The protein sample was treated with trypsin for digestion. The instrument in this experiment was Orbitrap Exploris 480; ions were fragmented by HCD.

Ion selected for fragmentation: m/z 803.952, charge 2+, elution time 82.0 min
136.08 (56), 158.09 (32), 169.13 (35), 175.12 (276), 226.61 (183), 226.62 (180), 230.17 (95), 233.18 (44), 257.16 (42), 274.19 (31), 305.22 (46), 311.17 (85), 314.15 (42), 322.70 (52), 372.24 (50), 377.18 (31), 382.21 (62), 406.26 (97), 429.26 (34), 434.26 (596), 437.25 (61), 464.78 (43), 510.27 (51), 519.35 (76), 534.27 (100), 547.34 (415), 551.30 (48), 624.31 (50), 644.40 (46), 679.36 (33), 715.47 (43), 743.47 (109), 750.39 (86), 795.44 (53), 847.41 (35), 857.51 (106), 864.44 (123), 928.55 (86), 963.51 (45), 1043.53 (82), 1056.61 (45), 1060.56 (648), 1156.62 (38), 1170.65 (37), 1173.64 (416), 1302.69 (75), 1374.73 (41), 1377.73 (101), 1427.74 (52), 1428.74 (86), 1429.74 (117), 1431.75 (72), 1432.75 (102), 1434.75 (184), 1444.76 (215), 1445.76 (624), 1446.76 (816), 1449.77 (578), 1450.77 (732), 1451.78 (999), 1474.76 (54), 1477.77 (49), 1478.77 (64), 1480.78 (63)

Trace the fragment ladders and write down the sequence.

With m/z 803.952 and charge 2+, the precursor has a neutral mass of 1605.889 Da.

y series, C-terminal residue first, counted from water plus a proton (19.018):
y1 175.12: +156.10 = R
y2 274.19: +99.07 = V
y3 437.25: +163.06 = Y
y4 551.30: +114.05 = N
y5 679.36: +128.06 = Q
y6 750.39: +71.03 = A
y7 864.44: +114.05 = N
y8 963.51: +99.07 = V
y9 1060.56: +97.05 = P
y10 1173.64: +113.08 = L/I
The whole peptide (MH+) lies 433.26 above the last y ion, matching E with the terminal +304.21

Stepping through the b ions from the N-terminus, beginning from a proton (1.007):
b1 434.26: +433.25 = E with the terminal +304.21
b2 547.34: +113.08 = L/I
b3 644.40: +97.06 = P
b4 743.47: +99.07 = V
b5 857.51: +114.04 = N
b6 928.55: +71.04 = A
b7 1056.61: +128.06 = Q
b8 1170.65: +114.04 = N
From the end of the b ladder to the whole peptide (MH+, less water): 418.24 = an unread stretch

Peptide matched to the spectrum: [TMTpro]-ELPVNAQNYVR, computed mass 1605.880 Da. Telling L from I takes more than these masses.

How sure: 99%
Peak labels:
136.08,imm(Y)
158.09,y1-NH3
175.12,y1
257.16,y2-NH3
274.19,y2
305.22,tag ion
311.17,int(PVN)
314.15,int(NAQ)
377.18,int(NYV)
382.21,int(PVNA)
406.26,a1
434.26,b1
437.25,y3
510.27,int(PVNAQ)
519.35,a2
534.27,y4-NH3
547.34,b2
551.30,y4
624.31,int(PVNAQN)
644.40,b3
679.36,y5
715.47,a4
743.47,b4
750.39,y6
795.44,prec-NH3++
847.41,y7-NH3
857.51,b5
864.44,y7
928.55,b6
963.51,y8
1043.53,y9-NH3
1056.61,b7
1060.56,y9
1156.62,y10-NH3
1170.65,b8
1173.64,y10